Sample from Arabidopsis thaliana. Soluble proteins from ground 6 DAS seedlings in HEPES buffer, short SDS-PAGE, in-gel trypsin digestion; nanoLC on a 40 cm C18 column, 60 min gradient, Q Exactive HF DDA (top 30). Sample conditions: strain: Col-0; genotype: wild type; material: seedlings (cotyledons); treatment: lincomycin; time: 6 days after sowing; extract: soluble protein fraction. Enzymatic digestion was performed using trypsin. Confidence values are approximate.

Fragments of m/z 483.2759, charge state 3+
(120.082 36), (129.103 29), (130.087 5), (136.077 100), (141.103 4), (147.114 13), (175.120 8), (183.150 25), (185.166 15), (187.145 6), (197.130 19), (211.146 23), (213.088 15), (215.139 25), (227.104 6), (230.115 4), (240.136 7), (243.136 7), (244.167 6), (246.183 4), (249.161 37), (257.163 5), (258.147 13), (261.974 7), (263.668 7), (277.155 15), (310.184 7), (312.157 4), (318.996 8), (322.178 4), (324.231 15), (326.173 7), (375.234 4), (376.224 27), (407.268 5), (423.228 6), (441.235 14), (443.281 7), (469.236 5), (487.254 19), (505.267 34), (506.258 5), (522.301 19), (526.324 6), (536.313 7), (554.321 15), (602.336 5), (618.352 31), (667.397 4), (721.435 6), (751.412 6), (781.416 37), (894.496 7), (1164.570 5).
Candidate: ITEPIIYIETQK 99%
Molecular formula: C67H110N14O21
Calculated monoisotopic mass: 1446.7970 Da
Error: +6.1 ppm
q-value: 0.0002
Annotation: y1-H2O 129.103, y1-NH3 130.087, imm. Y 136.077, y1 147.114, internal PI-CO 183.150, a2 187.145, b2-H2O 197.130, internal PI 211.146, b2 215.139, internal EP 227.104, internal TQ 230.115, internal IE 243.136, internal IY-CO 249.161, y2-H2O 257.163, y2-NH3 258.147, internal IY 277.155, internal PII 324.231, b3-H2O 326.173, y3 376.224, b4-H2O 423.228, b4 441.235, y4-H2O 487.254, y4 505.267, a5 526.324, b5-H2O 536.313, b5 554.321, y5 618.352, b6 667.397, y6 781.416, y7 894.496